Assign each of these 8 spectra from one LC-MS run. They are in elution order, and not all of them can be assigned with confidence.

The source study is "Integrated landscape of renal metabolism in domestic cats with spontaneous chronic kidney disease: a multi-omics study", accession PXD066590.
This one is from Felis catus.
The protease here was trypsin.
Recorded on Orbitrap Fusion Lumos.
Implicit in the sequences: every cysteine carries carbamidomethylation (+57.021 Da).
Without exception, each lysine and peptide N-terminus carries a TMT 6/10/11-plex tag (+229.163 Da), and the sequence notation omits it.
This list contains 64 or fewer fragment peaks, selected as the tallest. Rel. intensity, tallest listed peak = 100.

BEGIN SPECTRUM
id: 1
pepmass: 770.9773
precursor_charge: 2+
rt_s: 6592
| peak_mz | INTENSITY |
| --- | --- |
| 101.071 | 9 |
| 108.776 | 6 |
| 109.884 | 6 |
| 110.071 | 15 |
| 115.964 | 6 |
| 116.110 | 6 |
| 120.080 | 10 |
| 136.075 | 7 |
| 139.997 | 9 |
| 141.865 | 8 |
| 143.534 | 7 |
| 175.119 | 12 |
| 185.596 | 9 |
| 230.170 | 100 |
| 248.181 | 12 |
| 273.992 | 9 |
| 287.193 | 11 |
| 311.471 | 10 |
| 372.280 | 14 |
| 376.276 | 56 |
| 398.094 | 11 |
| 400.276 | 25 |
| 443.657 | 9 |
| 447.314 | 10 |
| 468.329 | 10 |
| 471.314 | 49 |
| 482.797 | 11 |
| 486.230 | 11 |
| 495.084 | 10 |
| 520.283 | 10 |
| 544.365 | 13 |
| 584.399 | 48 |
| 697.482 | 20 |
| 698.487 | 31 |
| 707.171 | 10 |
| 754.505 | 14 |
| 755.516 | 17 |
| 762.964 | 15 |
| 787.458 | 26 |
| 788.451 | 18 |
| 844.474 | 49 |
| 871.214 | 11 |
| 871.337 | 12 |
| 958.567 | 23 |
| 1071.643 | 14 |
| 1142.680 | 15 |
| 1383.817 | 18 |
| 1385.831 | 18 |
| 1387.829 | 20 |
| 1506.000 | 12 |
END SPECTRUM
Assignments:
y1 +K: 376.276
y2 +A: 447.314
y5 +PEN: 787.458
y6 +G: 844.474
b1 +G: 287.193
b2 +L: 400.276
b3 +A: 471.314
b4 +L: 584.399
b5 +L: 697.482
b6 +G: 754.505
a2: 372.280
intact tag: 230.170
Peptide: GLALLGPENAK
Estimated confidence: 0.99

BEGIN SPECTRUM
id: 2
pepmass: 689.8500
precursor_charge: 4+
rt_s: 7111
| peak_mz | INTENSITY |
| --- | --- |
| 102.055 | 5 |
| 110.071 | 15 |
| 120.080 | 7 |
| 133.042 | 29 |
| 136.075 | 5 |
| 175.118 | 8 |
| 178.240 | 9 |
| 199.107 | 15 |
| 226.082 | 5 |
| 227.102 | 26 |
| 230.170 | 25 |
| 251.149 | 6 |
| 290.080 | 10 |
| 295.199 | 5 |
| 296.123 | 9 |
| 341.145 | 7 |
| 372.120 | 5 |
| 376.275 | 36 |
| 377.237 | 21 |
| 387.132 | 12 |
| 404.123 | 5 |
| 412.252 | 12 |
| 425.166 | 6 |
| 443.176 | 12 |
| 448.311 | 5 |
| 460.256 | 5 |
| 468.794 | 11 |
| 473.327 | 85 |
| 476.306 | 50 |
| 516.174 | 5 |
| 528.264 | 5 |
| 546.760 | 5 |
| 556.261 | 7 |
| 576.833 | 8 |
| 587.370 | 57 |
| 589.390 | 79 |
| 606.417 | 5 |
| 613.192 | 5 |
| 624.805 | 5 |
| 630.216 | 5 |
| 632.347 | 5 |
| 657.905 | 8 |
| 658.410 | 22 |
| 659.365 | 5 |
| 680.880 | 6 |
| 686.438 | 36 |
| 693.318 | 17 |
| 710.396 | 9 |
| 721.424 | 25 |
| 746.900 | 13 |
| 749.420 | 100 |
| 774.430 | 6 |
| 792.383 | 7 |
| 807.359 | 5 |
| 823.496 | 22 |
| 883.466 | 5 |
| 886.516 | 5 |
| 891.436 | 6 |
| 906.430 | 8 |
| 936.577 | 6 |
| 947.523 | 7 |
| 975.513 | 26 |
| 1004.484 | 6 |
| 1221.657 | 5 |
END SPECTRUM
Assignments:
y1 +K: 376.275
y2 +P: 473.327
y3 +N: 587.370
y4 +V: 686.438
y5 +H: 823.496
y5 2+: 412.252
y6 +L: 936.577
y6 2+: 468.794
y8 2+ +TD: 576.833
y10 3+ +PE: 460.256
y11 2+ +N: 746.900
y13 2+ +CE: 891.436
y15 2+ +PE: 1004.484
b1 +F: 377.237
b2 +V: 476.306
b3 +L: 589.390
b4 +C: 749.420
b6 +PE: 975.513
y9-H2O 2+: 632.347
y10-H2O 2+: 680.880
a2: 448.311
a4: 721.424
a6: 947.523
PE-CO internal: 199.107
PE internal: 227.102
LH internal: 251.149
EC internal: 290.080
ENP internal: 341.145
CPE internal: 387.132
CEN internal: 404.123
PETD internal: 443.176
PECE internal: 516.174
PETDL internal: 556.261
PECEN internal: 630.216
PETDLH internal: 693.318
immonium E: 102.055
immonium H: 110.071
immonium F: 120.080
immonium C(cam): 133.042
intact tag: 230.170
Peptide: FVLCPECENPETDLHVNPK
Estimated confidence: 0.99

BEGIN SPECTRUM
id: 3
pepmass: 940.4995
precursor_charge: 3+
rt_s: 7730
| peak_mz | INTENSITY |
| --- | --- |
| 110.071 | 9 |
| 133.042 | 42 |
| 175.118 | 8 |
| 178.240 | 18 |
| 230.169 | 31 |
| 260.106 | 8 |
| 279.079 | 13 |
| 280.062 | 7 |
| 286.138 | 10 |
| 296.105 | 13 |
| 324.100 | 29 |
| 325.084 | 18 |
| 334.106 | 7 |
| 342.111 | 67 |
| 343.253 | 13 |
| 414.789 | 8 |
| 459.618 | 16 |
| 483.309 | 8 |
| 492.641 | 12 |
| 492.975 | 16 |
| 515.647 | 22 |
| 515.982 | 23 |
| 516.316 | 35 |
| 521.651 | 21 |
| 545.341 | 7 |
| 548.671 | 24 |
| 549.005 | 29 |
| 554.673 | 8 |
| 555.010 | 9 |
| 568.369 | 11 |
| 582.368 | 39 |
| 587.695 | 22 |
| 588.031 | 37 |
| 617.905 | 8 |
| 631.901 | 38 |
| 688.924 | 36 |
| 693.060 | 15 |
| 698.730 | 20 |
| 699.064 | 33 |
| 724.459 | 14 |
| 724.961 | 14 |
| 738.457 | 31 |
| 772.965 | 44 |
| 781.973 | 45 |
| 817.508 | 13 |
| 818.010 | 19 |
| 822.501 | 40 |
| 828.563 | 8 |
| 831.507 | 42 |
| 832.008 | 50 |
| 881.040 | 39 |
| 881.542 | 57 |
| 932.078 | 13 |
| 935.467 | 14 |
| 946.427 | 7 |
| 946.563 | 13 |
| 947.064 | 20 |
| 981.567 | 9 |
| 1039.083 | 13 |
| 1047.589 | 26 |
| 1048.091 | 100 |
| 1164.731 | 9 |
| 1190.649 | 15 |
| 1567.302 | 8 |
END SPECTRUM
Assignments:
y2 +CY: 342.111
b1 +L: 343.253
b4 +AGK: 828.563
b4 2+: 414.789
b7 2+ +PTH: 582.368
b8 2+ +V: 631.901
b9 2+ +N: 688.924
b10 2+ +V: 738.457
b11 2+ +S: 781.973
b12 2+ +V: 831.507
b13 2+ +V: 881.040
b14 2+ +M: 946.563
b16 2+ +SD: 1047.589
y2-H2O: 324.100
b11-H2O 2+: 772.965
b12-H2O 2+: 822.501
b15-NH3 2+: 981.567
b16-NH3 2+: 1039.083
VEG internal: 286.138
MSD internal: 334.106
immonium H: 110.071
immonium C(cam): 133.042
intact tag: 230.169
b12 2+ iso1: 832.008
b13 2+ iso1: 881.542
b14 2+ iso1: 947.064
Peptide: LAGKPTHVNVSVVMSDVEGVCY
Estimated confidence: 0.99

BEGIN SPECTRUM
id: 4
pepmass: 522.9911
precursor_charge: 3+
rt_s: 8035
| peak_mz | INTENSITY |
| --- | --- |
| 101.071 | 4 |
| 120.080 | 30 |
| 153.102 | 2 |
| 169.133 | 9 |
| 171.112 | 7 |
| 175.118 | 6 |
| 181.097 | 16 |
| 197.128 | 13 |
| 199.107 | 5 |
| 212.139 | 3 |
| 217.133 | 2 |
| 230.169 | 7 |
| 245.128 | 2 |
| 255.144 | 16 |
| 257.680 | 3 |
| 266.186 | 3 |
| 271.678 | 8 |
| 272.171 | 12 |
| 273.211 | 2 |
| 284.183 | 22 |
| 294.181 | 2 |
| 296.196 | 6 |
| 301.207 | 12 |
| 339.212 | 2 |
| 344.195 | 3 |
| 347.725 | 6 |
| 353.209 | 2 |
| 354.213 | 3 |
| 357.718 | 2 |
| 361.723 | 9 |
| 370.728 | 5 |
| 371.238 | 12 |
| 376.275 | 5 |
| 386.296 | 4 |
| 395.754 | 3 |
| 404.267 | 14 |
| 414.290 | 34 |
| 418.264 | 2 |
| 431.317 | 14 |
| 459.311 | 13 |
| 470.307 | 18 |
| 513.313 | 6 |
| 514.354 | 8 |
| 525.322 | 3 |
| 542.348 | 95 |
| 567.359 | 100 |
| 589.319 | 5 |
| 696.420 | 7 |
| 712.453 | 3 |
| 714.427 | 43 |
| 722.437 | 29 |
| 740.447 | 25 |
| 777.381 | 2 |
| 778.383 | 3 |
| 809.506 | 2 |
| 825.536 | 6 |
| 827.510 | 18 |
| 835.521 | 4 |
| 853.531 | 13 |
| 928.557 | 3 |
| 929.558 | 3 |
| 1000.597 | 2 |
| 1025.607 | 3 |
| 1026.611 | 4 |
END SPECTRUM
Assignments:
y1 +R: 175.118
y2 +P: 272.171
y3 +V: 371.238
y4 +V: 470.307
y5 +P: 567.359
y5 2+: 284.183
y6 +F: 714.427
y6 2+: 357.718
y7 +I: 827.510
y8 +T: 928.557
y9 +P: 1025.607
y9 2+: 513.313
b1 +A: 301.207
b2 +L: 414.290
b3 +Q: 542.348
b5 +PT: 740.447
b6 +I: 853.531
b7 +F: 1000.597
y2-NH3: 255.144
y3-NH3: 354.213
b3-NH3: 525.322
b5-H2O: 722.437
b6-H2O: 835.521
a1: 273.211
a2: 386.296
a3: 514.354
a5: 712.453
a6: 825.536
PV-CO internal: 169.133
PT-CO internal: 171.112
PT-H2O internal: 181.097
PV internal: 197.128
PT internal: 199.107
FP-CO internal: 217.133
FP internal: 245.128
PVV internal: 296.196
FPV internal: 344.195
immonium Q: 101.071
immonium F: 120.080
intact tag: 230.169
y8 iso1: 929.558
y9 iso1: 1026.611
Peptide: ALQPTIFPVVPR
Estimated confidence: 0.99

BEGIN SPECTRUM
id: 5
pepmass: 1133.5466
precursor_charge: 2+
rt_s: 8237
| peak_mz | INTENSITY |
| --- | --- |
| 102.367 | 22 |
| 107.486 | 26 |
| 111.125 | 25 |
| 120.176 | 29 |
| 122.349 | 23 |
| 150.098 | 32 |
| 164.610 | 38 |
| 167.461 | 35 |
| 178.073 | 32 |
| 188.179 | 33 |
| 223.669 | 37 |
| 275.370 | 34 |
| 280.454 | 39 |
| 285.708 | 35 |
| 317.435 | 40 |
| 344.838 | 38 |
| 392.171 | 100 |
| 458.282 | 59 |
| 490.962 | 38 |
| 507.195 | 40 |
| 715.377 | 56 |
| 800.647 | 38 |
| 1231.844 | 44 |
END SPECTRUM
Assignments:
y3 +GCR: 392.171
y4 +D: 507.195
b2 +LD: 458.282
b4 +QE: 715.377
Peptide: LDQEDALLGSYPIDDGCR
Estimated confidence: 0.60

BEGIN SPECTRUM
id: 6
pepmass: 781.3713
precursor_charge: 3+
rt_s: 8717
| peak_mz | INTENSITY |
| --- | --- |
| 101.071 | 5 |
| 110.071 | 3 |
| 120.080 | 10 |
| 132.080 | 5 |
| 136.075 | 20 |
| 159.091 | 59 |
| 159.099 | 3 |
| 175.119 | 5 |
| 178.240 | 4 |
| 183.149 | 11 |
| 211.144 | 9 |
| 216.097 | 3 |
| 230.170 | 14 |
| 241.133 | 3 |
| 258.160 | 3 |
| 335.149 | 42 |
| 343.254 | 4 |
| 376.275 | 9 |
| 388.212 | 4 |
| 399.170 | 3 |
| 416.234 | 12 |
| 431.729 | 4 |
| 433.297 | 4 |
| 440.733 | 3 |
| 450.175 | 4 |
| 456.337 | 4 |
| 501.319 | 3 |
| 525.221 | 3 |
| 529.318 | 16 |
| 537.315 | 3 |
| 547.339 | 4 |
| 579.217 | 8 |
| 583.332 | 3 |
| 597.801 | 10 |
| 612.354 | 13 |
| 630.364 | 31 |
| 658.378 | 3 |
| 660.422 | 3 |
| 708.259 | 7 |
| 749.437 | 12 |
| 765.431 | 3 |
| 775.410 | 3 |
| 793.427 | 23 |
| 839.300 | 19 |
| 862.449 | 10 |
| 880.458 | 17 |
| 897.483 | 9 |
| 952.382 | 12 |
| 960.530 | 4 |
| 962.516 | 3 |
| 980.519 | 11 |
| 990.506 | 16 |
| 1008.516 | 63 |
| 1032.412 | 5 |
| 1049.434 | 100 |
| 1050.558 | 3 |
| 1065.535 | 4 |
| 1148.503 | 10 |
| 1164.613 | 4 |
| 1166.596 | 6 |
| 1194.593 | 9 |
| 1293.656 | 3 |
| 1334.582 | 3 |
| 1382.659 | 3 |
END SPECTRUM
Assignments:
y1 +R: 175.119
y2 +C: 335.149
y3 +D: 450.175
y4 +E: 579.217
y5 +E: 708.259
y6 +M: 839.300
y7 +L: 952.382
y8 +P: 1049.434
y8 2+: 525.221
y9 +V: 1148.503
y10 +W: 1334.582
b2 +GE: 416.234
b3 +I: 529.318
b4 +T: 630.364
b5 +Y: 793.427
b6 +S: 880.458
b7 +Q: 1008.516
b8 +W: 1194.593
b9 +V: 1293.656
y8-NH3: 1032.412
b4-H2O: 612.354
b5-H2O: 775.410
b6-H2O: 862.449
b7-H2O: 990.506
a3: 501.319
a5: 765.431
a7: 980.519
a8: 1166.596
PL-CO internal: 183.149
PL internal: 211.144
SQ internal: 216.097
immonium Q: 101.071
immonium Y: 136.075
immonium W: 159.091
intact tag: 230.170
Peptide: GEITYSQWVPLMEEDCR
Estimated confidence: 0.99

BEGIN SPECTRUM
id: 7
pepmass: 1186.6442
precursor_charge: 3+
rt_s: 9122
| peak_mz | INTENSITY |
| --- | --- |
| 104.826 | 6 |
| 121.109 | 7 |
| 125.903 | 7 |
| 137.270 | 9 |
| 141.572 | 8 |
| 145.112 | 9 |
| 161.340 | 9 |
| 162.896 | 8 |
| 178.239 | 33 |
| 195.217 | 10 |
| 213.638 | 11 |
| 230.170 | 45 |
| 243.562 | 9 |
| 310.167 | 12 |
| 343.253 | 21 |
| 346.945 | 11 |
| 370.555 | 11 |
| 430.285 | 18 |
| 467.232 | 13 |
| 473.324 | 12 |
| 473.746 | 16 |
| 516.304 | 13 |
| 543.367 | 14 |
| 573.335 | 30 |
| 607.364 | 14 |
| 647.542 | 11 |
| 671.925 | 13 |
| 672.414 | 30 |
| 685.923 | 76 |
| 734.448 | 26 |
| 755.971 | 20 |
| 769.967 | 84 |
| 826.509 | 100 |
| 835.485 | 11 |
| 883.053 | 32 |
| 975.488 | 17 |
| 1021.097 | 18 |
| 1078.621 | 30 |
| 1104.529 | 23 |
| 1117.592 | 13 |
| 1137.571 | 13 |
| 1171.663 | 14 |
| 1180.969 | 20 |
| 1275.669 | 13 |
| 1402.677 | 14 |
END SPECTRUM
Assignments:
y5: 573.335
y8 +ECI: 975.488
y9 +E: 1104.529
b1 +L: 343.253
b2 +S: 430.285
b3 +L: 543.367
b4 +E: 672.414
b9 2+: 685.923
b10 2+ +P: 734.448
b11 2+ +A: 769.967
b12 2+ +I: 826.509
b13 2+ +I: 883.053
b15 2+ +FE: 1021.097
b16 2+ +D: 1078.621
p-NH3 3+: 1180.969
intact tag: 230.170
Peptide: LSLELGGKNPAIIFEDANLEECIPTTVR
Estimated confidence: 0.99

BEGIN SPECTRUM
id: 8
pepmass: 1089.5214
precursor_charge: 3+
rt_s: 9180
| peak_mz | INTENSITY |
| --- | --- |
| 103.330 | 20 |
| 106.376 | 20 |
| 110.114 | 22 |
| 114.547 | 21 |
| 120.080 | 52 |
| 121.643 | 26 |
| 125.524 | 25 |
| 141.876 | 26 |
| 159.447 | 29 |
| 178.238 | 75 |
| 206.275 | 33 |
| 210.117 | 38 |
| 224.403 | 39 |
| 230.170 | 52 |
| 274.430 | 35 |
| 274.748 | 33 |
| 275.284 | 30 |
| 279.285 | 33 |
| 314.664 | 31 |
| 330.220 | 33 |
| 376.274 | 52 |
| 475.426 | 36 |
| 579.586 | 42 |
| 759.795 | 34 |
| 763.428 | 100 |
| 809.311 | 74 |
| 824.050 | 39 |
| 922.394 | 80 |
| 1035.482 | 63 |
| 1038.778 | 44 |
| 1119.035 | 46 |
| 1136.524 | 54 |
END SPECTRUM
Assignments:
y1 +K: 376.274
y4 +SNW: 763.428
b5: 809.311
b6 +L: 922.394
b7 +L: 1035.482
b8 +T: 1136.524
immonium F: 120.080
intact tag: 230.170
Peptide: GSDCCLLTFSVDDSQSFQNLSNWK
Estimated confidence: 0.90